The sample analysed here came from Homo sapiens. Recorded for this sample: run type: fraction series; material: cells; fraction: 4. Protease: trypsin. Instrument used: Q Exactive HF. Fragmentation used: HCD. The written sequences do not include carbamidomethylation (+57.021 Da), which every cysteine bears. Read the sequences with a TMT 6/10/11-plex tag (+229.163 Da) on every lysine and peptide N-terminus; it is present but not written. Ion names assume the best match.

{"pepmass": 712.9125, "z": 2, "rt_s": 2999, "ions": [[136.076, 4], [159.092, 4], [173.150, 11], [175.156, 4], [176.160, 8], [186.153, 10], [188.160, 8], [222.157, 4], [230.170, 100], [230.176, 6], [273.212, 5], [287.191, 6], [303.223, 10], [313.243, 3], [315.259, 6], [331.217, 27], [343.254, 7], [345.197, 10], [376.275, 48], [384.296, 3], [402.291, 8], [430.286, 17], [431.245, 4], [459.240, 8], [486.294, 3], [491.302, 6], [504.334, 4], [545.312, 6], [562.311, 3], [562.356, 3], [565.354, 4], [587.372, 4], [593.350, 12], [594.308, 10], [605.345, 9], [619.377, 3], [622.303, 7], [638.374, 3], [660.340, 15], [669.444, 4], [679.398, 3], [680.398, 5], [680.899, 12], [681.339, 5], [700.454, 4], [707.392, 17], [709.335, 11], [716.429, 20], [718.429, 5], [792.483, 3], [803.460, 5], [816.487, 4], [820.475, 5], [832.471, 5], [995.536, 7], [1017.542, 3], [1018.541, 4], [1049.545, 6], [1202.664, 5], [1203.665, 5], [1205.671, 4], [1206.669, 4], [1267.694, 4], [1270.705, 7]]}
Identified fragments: y1+ +K = 376.275, y2+ +D = 491.302, y3+ +N = 605.345, y4+ +L = 718.429, y5+ +N = 832.471, y6+ +Y = 995.536, b1+ +T = 331.217, b2+ +V = 430.286, b3+ +Y = 593.350, b4+ +N = 707.392, b5+ +L = 820.475, b7+ +ND = 1049.545, a1+ = 303.223, a2+ = 402.291, a3+ = 565.354, a4+ = 679.398, a5+ = 792.483, imm Y = 136.076, tag ion = 230.170
Candidate sequences:
1. TVYNLNDK, 99%
Formula: C58[13C]8H107N13[15N]2O19
Matched intensity: 52%
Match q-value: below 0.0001
Measured neutral mass: 1423.810 Da
Residues whose order the peaks leave open: none
Probable co-eluting peptide: DNYSPGWK (2+, m/z 712.88): b2+ = 459.240, y2+ = 562.356, y3+ = 619.377, b3+ = 622.303, b4+ = 709.335, y4+ = 716.429, y5+ = 803.460